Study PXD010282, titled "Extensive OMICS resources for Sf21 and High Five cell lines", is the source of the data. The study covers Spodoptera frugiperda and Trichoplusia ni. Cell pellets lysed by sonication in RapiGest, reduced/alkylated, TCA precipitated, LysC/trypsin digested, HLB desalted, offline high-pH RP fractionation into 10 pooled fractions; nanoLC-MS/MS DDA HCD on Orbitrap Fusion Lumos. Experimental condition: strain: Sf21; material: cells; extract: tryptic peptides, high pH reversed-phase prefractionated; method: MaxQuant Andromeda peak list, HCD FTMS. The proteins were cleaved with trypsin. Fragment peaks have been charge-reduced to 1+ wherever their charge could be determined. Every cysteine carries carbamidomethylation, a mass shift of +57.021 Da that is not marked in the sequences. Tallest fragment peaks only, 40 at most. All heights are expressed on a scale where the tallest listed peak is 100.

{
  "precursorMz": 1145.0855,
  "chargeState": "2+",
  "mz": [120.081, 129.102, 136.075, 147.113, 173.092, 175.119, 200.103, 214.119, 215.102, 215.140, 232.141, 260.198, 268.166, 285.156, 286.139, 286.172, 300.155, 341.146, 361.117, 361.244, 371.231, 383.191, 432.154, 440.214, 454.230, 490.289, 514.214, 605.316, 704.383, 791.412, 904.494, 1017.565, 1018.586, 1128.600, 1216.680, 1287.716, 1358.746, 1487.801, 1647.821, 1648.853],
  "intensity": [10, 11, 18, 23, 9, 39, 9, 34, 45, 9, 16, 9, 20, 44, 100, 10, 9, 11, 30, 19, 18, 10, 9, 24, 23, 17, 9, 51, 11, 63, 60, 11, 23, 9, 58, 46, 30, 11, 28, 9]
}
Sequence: VN[Deamidated]AITAACEAAAQILSVDETIK
Posterior probability: 0.90
Mods: deamidation on N2
Calculated monoisotopic mass: 2288.1570 Da
Bonds covered: 16 of 21
Observed mass: 2288.156 Da
Annotation: [(147.113, "y1"), (260.198, "y2"), (361.244, "y3"), (490.289, "y4"), (605.316, "y5"), (704.383, "y6"), (791.412, "y7"), (904.494, "y8"), (1017.565, "y9"), (1216.680, "y11"), (1287.716, "y12"), (1358.746, "y13"), (1487.801, "y14"), (1647.821, "y15"), (215.102, "b2"), (286.139, "b3"), (129.102, "y1-H2O"), (1128.600, "y10-NH3"), (173.092, "int TA"), (200.103, "int AQ"), (214.119, "int AAA"), (215.140, "int IT"), (300.155, "int N[Deamidated]AI"), (361.117, "int ACE"), (432.154, "int AACE")]